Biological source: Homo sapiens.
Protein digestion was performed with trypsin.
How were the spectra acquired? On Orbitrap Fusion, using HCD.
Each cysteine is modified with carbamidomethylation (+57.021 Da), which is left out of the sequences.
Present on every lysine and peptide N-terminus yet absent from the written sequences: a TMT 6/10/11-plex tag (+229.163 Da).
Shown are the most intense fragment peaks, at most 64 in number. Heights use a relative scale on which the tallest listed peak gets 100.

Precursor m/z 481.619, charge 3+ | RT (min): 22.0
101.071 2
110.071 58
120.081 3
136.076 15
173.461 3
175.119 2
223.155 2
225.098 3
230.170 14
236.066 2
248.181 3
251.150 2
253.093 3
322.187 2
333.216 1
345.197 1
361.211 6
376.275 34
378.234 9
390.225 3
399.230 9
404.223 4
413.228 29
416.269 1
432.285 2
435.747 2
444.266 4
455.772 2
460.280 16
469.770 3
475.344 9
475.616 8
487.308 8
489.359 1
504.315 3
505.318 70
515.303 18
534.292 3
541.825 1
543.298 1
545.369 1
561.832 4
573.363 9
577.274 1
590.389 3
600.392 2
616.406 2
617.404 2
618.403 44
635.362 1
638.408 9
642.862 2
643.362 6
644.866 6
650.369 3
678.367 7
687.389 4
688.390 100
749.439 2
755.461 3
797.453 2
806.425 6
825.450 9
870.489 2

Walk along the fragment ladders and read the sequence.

Neutral precursor mass: 1441.835 Da, from m/z 481.619 at charge 3+.

With water plus a proton (19.018) as the starting point, the y ladder from the C-terminus reads:
y1 376.275: +357.257 = K(+229.16)
y2 505.318: +129.043 = E
y3 618.403: +113.085 = L/I
y4 755.461: +137.058 = H
y5 870.489: +115.028 = perhaps D
From: last y ion; to: whole peptide (MH+); difference: 572.35 = a gap (residues unknown)

b ladder from the N-terminus, baseline proton = 1.007:
b1 361.211: +360.204 = M with the terminal +229.16
b2 460.280: +99.069 = V
b3 573.363: +113.083 = L/I
b4 688.390: +115.027 = perhaps D
b5 825.450: +137.060 = H
Step from the last b ion to MH+ less water: 599.38 = a gap (residues unknown)

So far the sequence reads MVL[115.027]HLEK, with masses in place of the unread parts. Leu and Ile weigh the same, so both are written L.

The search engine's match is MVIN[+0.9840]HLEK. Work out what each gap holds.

- N[+0.9840]: calculated 115.027, observed 115.027
Calculated mass 1441.837 Da; observed 1441.835 Da.

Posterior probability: 99%
Peak labels:
376.275 → y1
505.318 → y2
618.403 → y3
755.461 → y4
378.234 → y4^2
870.489 → y5
435.747 → y5^2
541.825 → y7^2
361.211 → b1
460.280 → b2
573.363 → b3
688.390 → b4
825.450 → b5
413.228 → b5^2
469.770 → b6^2
534.292 → b7^2
487.308 → y2-H2O
600.392 → y3-H2O
404.223 → b5-H2O^2
333.216 → a1
432.285 → a2
545.369 → a3
797.453 → a5
475.616 → p-H2O^3
223.155 → int(HL-CO)
225.098 → int(N[+0.9840]H-CO)
251.150 → int(HL)
253.093 → int(N[+0.9840]H)
110.071 → imm(H)
230.170 → whole tag